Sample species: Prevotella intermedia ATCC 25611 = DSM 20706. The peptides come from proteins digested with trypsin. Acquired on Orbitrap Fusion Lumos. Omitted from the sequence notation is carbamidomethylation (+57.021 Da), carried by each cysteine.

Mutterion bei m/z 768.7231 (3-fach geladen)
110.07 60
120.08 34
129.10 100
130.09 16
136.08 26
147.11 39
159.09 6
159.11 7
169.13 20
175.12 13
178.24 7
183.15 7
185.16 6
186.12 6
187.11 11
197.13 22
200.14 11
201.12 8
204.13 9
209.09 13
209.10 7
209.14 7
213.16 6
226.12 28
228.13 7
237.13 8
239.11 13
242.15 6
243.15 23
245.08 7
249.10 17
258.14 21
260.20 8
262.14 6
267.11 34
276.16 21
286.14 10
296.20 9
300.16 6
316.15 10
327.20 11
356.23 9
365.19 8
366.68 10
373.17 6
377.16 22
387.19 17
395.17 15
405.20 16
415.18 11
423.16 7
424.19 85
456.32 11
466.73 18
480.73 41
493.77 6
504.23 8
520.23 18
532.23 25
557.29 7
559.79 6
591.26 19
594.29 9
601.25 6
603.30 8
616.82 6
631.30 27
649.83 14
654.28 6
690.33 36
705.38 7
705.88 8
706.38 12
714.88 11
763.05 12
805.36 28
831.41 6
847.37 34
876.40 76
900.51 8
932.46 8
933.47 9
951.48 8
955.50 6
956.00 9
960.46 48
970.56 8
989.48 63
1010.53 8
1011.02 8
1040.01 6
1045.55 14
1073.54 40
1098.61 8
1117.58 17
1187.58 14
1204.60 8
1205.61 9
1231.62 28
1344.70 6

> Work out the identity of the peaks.
y1 = 147.11, y2 = 276.16, y3 = 405.20, y4 = 520.23, y5 = 591.26, y6 = 690.33, y7 = 805.36, y8 = 876.40, y9 = 989.48, y10 = 1117.58, y11 = 1231.62, y12 = 1344.70, y17^2+ = 955.50, b2 = 267.11, b3 = 395.17, b4 = 532.23, b5 = 631.30, b5^2+ = 316.15, b6^2+ = 366.68, b7 = 847.37, b7^2+ = 424.19, b8 = 960.46, b8^2+ = 480.73, b9 = 1073.54, b10 = 1187.58, b10^2+ = 594.29, b12^2+ = 714.88, y1-H2O = 129.10, y1-NH3 = 130.09, y2-H2O = 258.14, y3-H2O = 387.19, y18-NH3^2+ = 1011.02, b2-H2O = 249.10, b3-H2O = 377.16, b7-H2O^2+ = 415.18, b11-NH3^2+ = 649.83, b12-H2O^2+ = 705.88, b12-NH3^2+ = 706.38, a2 = 239.11, a4 = 504.23, a5 = 603.30, a8 = 932.46, a9 = 1045.55, prec-NH3^3+ = 763.05, int(IN-CO) = 200.14, int(VT) = 201.12, int(HV-CO) = 209.14, int(IN) = 228.13, int(HV) = 237.13, int(NK) = 243.15, int(DE) = 245.08, int(ADV) = 286.14, int(LAD) = 300.16, int(INK) = 356.23, int(QHV) = 365.19, immonium H = 110.07, a8 M+1 = 933.47, y17^2+ M+1 = 956.00

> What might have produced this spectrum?
* HEQHVTDLINKLADVADEEK [near certain, 99%]
Probably co-isolated: IVNIQNESLAPVIK/2 at m/z 769.45, with b2 = 213.16, y2 = 260.20, b3 = 327.20, y4 = 456.32, y9 = 970.56, y10 = 1098.61